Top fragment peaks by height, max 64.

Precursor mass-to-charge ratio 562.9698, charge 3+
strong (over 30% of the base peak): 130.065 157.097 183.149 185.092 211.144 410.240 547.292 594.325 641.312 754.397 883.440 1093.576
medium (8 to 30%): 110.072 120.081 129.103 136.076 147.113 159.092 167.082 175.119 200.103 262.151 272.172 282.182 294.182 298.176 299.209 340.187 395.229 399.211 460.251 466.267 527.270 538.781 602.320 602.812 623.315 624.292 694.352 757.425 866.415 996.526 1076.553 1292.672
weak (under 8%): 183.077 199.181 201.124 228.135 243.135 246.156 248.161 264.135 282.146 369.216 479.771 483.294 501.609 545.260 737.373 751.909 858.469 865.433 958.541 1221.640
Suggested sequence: PSPLAQPLELNQHSR, probability 99%
Intensity explained: 78% | Backbone bonds with an ion: 13 of 14 | Source protein: Acetyl-CoA carboxylase 1 (ACACA, Q13085) | Observed mass: 1685.888 Da | Order not fixed by the main ion series: P1-S2
Ions assigned: y9+ 1093.576, PL-CO internal 183.149, y9++ 547.292, y7+ 883.440, a2+ 157.097, PL internal 211.144, y6+ 754.397, y5+ 641.312, b6+ 594.325, b2+ 185.092, PLAQ internal 410.240, PLA internal 282.182, y10-NH3++ 602.812, y1+ 175.119, y3+ 399.211, y4+ 527.270, y8+ 996.526, y2+ 262.151, y10-H2O++ 602.320, AQ internal 200.103, PLE internal 340.187, b5+ 466.267, b2-H2O+ 167.082, Imm-H 110.072, b4+ 395.229, y9-NH3+ 1076.553, y11+ 1292.672, y5-NH3+ 624.292, y7-NH3+ 866.415, y9-NH3++ 538.781, SPL internal 298.176, b3+ 282.146, y13+++ 501.609, y7-H2O+ 865.433, y10+ 1221.640, SPLA internal 369.216, LN internal 228.135, y6-NH3+ 737.373, y13++ 751.909, LE internal 243.135

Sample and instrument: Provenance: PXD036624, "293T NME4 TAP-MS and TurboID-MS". In terms of species, the sample is from Homo sapiens. HEK293T cells stably expressing NME4 fused to an SFB triple tag or to TurboID were used. Interacting proteins were identified by tandem affinity purification-MS or by proximity biotinylation-MS, with two runs each. Sample details: strain: HEK293T; material: cells; treatment: bait: NME4. enzyme=trypsin. The instrument was Q Exactive HF, and the fragmentation method was HCD.